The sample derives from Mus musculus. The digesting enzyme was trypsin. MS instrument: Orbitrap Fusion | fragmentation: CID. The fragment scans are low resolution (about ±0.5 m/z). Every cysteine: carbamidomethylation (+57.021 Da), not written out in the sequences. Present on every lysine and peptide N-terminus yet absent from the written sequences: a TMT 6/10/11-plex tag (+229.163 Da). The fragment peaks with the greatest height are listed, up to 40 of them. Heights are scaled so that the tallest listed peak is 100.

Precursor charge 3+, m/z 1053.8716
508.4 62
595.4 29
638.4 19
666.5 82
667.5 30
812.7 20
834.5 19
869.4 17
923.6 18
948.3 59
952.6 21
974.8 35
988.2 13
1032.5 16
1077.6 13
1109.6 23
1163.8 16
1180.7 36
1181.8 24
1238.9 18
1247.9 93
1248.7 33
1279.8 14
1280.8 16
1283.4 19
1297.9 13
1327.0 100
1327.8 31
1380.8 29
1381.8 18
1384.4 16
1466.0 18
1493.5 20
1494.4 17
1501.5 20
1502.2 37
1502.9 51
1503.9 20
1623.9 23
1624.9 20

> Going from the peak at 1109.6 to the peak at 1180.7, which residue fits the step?
Gap 71.1: alanine (A), residue mass 71.0.

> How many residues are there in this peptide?
25 residues in total.

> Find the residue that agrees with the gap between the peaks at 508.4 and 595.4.
Observed difference: 87.0. Matching residue: serine (S). Residue mass: 87.0.

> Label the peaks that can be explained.
* 923.6 = y5
* 1109.6 = y6
* 1180.7 = y7
* 1279.8 = y8
* 1380.8 = y9
* 1623.9 = y11
* 812.7 = y11^2
* 869.4 = y12^2
* 1163.8 = y19^2
* 1247.9 = y21^2
* 1283.4 = y22^2
* 1327.0 = y23^2
* 1384.4 = y24^2
* 508.4 = b2
* 595.4 = b3
* 666.5 = b4
* 834.5 = b6
* 1297.9 = b21^2
* 1493.5 = b24^2
* 974.8 = y15-H2O^2
* 1238.9 = y21-H2O^2
* 1032.5 = b8-H2O
* 638.4 = a4
* 667.5 = b4 M+1
* 1181.8 = y7 M+1
* 1381.8 = y9 M+1
* 1624.9 = y11 M+1

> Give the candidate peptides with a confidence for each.
YDSAPATDGSGTALGWTVAWKNNYR
Match probability: 99%

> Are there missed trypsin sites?
1 altogether: after K21.

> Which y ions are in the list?
y5, y6, y7, y8, y9, y11, y12, y19, y21, y22, y23 and y24.

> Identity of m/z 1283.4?
m/z 1283.4 represents y22^2, namely the last 22 residues (APATDGSGTALGWTVAWKNNYR), charge 2+.